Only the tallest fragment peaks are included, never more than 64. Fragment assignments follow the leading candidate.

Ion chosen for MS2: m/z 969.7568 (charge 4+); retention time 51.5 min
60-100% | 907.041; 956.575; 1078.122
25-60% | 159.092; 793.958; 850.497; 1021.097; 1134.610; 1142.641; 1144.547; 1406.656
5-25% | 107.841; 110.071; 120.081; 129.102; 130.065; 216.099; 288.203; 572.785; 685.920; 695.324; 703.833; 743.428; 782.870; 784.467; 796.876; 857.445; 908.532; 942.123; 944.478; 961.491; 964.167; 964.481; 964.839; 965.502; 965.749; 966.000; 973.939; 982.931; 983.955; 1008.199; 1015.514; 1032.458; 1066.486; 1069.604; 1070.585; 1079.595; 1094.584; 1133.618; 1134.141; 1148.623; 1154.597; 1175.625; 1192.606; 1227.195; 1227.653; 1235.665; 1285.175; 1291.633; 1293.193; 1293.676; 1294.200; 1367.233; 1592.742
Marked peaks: immonium F (120.081), immonium W (159.092), b2 (216.099), y2 (288.203), b11++ (572.785), y12++ (685.920), b13-NH3++ (695.324), b13++ (703.833), y13++ (743.428), y14++ (793.958), b14++ (796.876), y15++ (850.497), b8 (857.445), y16++ (907.041), b9 (944.478), y17++ (956.575), parent-NH3++++ (965.502), parent-NH3++++ isotope (965.749), parent-NH3++++ 2nd isotope (966.000), b17-H2O++ (973.939), b17++ (982.931), b10 (1015.514), y18++ (1021.097), b18++ (1032.458), y19-NH3++ (1069.604), y19++ (1078.122), y20-H2O++ (1133.618), y20-NH3++ (1134.141), y20++ (1142.641), b11 (1144.547), y21++ (1235.665), b12 (1291.633), y22++ (1293.193), b13 (1406.656), b14 (1592.742)
Top candidate: TNSLVRADSAEFDWENEVLLTDAIRAKMEGLILR, 99%
PTMs: none; Chemical formula: C169H275N47O55S; Theoretical neutral mass: 3874.9887 Da; Mass error: +2.4 ppm; Intensity explained: 73%; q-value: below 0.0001; Organism: Akkermansia muciniphila; Observed mass: 3874.998 Da; Stretches of unproven order: T1-N2, S3-D8, A23-I32, L33-R34

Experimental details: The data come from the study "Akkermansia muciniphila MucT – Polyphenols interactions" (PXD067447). The sample originates from Akkermansia muciniphila ATCC BAA-835. The sample: strain: MucT (ATCC BAA-835); material: cells; medium: basal medium; treatment: vehicle control; time: 12 h. Protein digestion was performed with trypsin. Fragmentation by HCD; spectra measured on Orbitrap Exploris 480.